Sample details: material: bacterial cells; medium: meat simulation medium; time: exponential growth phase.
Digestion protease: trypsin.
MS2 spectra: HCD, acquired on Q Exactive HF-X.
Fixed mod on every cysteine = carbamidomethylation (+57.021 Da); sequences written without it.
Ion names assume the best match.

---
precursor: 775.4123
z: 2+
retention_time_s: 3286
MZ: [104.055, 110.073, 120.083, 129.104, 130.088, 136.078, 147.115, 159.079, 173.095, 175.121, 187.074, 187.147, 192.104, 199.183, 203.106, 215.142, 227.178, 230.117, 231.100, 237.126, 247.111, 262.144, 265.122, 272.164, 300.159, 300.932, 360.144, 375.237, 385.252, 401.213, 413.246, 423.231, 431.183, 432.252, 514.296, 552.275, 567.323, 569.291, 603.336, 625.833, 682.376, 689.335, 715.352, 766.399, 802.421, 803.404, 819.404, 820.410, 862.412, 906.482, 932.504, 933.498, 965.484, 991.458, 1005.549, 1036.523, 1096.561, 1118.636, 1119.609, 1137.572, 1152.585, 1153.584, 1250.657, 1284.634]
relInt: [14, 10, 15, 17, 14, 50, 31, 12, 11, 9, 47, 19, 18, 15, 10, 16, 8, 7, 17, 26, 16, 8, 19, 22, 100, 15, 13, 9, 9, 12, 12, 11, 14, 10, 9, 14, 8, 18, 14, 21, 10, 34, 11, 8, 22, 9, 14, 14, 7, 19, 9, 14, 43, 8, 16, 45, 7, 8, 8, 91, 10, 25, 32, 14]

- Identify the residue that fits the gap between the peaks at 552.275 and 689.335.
  The difference is 137.060, which corresponds to histidine (H), residue mass 137.059.

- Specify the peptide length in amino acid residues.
  It has 13 residues.

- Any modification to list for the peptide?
  None.

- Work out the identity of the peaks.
  110.073 [imm. H], 120.083 [imm. F], 129.104 [y1-H2O], 130.088 [y1-NH3], 136.078 [imm. Y], 147.115 [y1], 159.079 [a2], 173.095 [int. TA], 187.074 [b2], 187.147 [int. LT-CO], 199.183 [int. IL-CO], 215.142 [int. LT], 227.178 [int. IL], 272.164 [a3], 300.159 [b3], 385.252 [a4], 413.246 [b4], 423.231 [y3], 514.296 [b5], 552.275 [y4], 567.323 [b6-H2O], 569.291 [y9++], 625.833 [y10++], 682.376 [y11++], 689.335 [y5], 766.399 [precursor-H2O++], 802.421 [y6], 965.484 [y7], 1036.523 [y8], 1137.572 [y9], 1250.657 [y10]

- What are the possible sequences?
  GEILTAYLHEFEK, probability 99%

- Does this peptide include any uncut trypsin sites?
  Count: 0.

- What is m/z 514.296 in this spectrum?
  m/z 514.296 is labelled b5, which refers to the first 5 residues (GEILT), charge 1+.

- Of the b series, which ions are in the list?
  b2, b3, b4 and b5.

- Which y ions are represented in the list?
  y1, y3, y4, y5, y6, y7, y8, y9, y10 and y11.